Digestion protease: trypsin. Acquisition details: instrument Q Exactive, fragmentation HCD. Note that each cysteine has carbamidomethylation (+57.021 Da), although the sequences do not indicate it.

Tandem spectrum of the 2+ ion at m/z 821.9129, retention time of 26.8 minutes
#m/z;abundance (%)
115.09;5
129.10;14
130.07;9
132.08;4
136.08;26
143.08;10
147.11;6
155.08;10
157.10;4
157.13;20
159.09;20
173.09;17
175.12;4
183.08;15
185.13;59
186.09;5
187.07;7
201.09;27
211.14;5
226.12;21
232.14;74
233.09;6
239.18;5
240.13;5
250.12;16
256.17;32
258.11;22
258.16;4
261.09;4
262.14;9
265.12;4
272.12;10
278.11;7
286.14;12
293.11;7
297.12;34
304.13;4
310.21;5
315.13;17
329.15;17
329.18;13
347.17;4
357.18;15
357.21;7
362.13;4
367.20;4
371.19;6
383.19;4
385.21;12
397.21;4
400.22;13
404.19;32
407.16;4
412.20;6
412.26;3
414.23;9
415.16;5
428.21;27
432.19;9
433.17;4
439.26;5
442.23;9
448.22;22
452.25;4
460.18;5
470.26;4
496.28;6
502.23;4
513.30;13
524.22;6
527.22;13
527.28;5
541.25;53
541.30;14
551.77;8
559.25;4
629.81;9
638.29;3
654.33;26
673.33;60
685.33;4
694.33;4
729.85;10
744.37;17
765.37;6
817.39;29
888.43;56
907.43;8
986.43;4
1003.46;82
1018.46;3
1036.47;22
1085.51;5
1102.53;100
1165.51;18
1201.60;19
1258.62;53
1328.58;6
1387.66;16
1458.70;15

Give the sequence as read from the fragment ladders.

For the precursor at m/z 821.9129 in charge state 2+, the neutral mass is 1641.811 Da.

The y-ion series, read from the C-terminus, with a start of 19.018 (water plus a proton):
y1 175.12: +156.10 = R
y2 232.14: +57.02 = G
y3 347.17: +115.03 = D
y4 404.19: +57.02 = G
y5 541.25: +137.06 = H
y6 654.33: +113.08 = L/I
y7 817.39: +163.06 = Y
y8 888.43: +71.04 = A
y9 1003.46: +115.03 = D
y10 1102.53: +99.07 = V
y11 1201.60: +99.07 = V
y12 1258.62: +57.02 = G
y13 1387.66: +129.04 = E
y14 1458.70: +71.04 = A
Delta mass, final y ion to intact peptide (MH+): 184.12 = perhaps A + L/I (order unknown)

b ladder as read from the N-terminus, with a proton (1.007) as the base:
b2 185.13: +184.12 = perhaps A + L/I (order unknown)
b3 256.17: +71.04 = A
b4 385.21: +129.04 = E
b5 442.23: +57.02 = G
b6 541.30: +99.07 = V

That gives <184.12>AEGVVDAYLHGDGR; these steps do not settle the rest. Mass does not tell L from I, so L stands for either.

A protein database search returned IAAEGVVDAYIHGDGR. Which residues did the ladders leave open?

184.12 = IA (calculated 184.121)
Calculated mass 1641.811 Da; observed 1641.811 Da.

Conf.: 99%
Marked peaks: 175.12 [y1], 232.14 [y2], 347.17 [y3], 404.19 [y4], 541.25 [y5], 654.33 [y6], 817.39 [y7], 888.43 [y8], 1003.46 [y9], 502.23 [y9²⁺], 1102.53 [y10], 551.77 [y10²⁺], 1201.60 [y11], 1258.62 [y12], 629.81 [y12²⁺], 1387.66 [y13], 694.33 [y13²⁺], 1458.70 [y14], 729.85 [y14²⁺], 765.37 [y15²⁺], 185.13 [b2], 256.17 [b3], 385.21 [b4], 442.23 [b5], 541.30 [b6], 524.22 [y5-NH3], 986.43 [y9-NH3], 1085.51 [y10-NH3], 685.33 [y13-H2O²⁺], 367.20 [b4-H2O], 157.13 [a2], 357.21 [a4], 414.23 [a5], 513.30 [a6], 115.09 [AA-CO internal], 129.10 [GV-CO internal], 143.08 [AA internal], 157.10 [GV internal], 173.09 [AE-CO internal], 183.08 [AE-H2O internal], 187.07 [EG internal], 201.09 [AE internal], 258.11 [AEG internal], 272.12 [AAE internal], 286.14 [EGV internal], 329.15 [AAEG internal], 357.18 [AEGV internal], 371.19 [GVVD internal], 136.08 [immonium Y]